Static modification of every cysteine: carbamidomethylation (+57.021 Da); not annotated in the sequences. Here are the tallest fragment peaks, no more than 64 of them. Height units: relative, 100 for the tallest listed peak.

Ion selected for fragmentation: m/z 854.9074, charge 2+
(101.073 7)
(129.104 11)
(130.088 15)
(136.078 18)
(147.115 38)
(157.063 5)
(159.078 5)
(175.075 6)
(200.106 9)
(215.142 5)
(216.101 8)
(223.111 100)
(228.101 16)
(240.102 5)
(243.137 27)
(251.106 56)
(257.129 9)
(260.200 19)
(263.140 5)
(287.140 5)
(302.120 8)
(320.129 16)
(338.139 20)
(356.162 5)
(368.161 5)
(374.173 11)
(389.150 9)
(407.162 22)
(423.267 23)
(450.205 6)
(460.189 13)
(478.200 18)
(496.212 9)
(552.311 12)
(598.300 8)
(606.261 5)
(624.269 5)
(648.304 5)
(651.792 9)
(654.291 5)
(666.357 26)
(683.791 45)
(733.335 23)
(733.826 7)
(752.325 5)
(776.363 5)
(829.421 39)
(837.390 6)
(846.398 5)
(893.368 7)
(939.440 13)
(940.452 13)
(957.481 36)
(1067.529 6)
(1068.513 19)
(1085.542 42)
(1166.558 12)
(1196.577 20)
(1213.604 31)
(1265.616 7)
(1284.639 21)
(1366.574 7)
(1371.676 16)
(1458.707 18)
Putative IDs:
1. SYSSAQQQYNEYIK	high
Modifications: none | Theoretical neutral mass: 1707.7740 Da | Error: +15.3 ppm | Backbone bonds with an ion: 12 of 13 | Source protein: Uncharacterized protein (CNY62_05365, A0A1D2LNG6) | Residues: 171-184 | Organism: Brochothrix thermosphacta | Precursor neutral mass: 1707.800 Da
Assigned peaks: y1 +K (147.115), y2 +I (260.200), y3 +Y (423.267), y4 +E (552.311), y5 +N (666.357), y6 +Y (829.421), y7 +Q (957.481), y8 +Q (1085.542), y9 +Q (1213.604), y10 +A (1284.639), y11 +S (1371.676), y12 +S (1458.707), b2 +SY (251.106), b3 +S (338.139), b5 +SA (496.212), b6 +Q (624.269), b7 +Q (752.325), y1-H2O (129.104), y1-NH3 (130.088), y7-NH3 (940.452), y8-H2O (1067.529), y8-NH3 (1068.513), y9-NH3 (1196.577), y9-H2O(2+) (598.300), b3-H2O (320.129), b4-H2O (407.162), b5-H2O (478.200), b6-H2O (606.261), a2 (223.111), prec-NH3(2+) (846.398), int(SS-H2O) (157.063), int(SA) (159.078), int(SS) (175.075), int(AQ) (200.106), int(QQ) (257.129), int(SAQ) (287.140), imm. Q (101.073), imm. Y (136.078)
Likely co-fragmented peptide: NTGTAVNLYQSGDVDR (2+), giving b2 (216.101), b4 (374.173), y6 (648.304), y7 (776.363), y10 (1166.558)

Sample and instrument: Proteolytic enzyme: trypsin. Run on Q Exactive HF-X, fragmented with HCD.